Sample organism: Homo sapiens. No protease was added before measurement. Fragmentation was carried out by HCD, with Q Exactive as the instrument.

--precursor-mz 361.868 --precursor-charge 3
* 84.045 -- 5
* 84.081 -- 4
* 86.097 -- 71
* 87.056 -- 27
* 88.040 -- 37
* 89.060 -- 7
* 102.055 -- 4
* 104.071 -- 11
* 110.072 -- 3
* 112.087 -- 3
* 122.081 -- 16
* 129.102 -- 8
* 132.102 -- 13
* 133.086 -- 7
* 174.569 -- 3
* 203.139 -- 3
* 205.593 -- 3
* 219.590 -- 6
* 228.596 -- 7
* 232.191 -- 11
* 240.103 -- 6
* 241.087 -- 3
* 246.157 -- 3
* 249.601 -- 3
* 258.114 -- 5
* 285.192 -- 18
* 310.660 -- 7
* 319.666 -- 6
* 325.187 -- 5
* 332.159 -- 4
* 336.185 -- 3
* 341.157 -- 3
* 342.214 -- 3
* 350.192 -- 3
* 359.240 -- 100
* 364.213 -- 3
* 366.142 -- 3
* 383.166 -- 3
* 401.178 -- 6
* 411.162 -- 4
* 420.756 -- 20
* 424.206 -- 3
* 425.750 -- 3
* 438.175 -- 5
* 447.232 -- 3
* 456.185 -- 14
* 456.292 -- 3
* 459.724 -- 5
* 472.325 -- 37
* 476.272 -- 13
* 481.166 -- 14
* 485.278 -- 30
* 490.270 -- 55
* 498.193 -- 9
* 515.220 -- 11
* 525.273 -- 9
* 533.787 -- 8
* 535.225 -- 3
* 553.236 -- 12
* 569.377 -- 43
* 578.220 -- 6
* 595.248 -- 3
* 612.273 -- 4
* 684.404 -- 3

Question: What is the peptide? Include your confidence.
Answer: NERDPIRAL
Probability: 0.99

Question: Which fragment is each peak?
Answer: 359.240 is y3, 86.097 is immonium L/I, 569.377 is y5, 88.040 is immonium D, 472.325 is y4, 485.278 is y8 2+, 87.056 is a1, 420.756 is y7 2+, 285.192 is y5 2+, 132.102 is y1, 476.272 is y8-H2O 2+, 515.220 is b4, 498.193 is b4-NH3, 401.178 is int(ERD), 84.045 is immonium E-H2O, 258.114 is b4 2+, 612.273 is b5, 102.055 is immonium E, 342.214 is y3-NH3, 203.139 is y2, 112.087 is immonium R-NH3, 684.404 is y6, 383.166 is b3-NH3, 595.248 is b5-NH3, 249.601 is b4-NH3 2+